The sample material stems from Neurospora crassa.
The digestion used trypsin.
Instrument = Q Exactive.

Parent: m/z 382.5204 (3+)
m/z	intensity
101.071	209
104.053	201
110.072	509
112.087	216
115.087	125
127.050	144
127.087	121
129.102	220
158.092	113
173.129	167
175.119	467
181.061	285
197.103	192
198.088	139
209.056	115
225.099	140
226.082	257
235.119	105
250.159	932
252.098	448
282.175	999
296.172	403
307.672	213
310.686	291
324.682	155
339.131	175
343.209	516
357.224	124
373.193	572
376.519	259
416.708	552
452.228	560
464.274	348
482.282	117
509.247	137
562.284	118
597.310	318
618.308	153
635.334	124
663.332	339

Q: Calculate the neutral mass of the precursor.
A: Taking the proton mass 1.00728 off the m/z and then multiplying by 3 gives 1144.539 Da.

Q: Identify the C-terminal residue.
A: Arginine, symbol R.

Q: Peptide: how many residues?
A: Length: 10 residues.

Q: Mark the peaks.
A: 101.07 a1+, 104.05 immonium M, 112.09 immonium R-NH3, 158.09 y1-NH3+, 175.12 y1+, 225.10 b2-H2O+, 226.08 b2-NH3+, 250.16 y4++, 307.67 y5++, 343.21 y3+, 373.19 y6++, 376.52 parent-H2O+++, 416.71 y7++, 452.23 y8++, 482.28 y4-NH3+, 509.25 y9++, 597.31 y5-NH3+

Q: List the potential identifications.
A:
#1 QNASMDRPAR 99%

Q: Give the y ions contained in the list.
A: y1, y3, y4, y5, y6, y7, y8 and y9.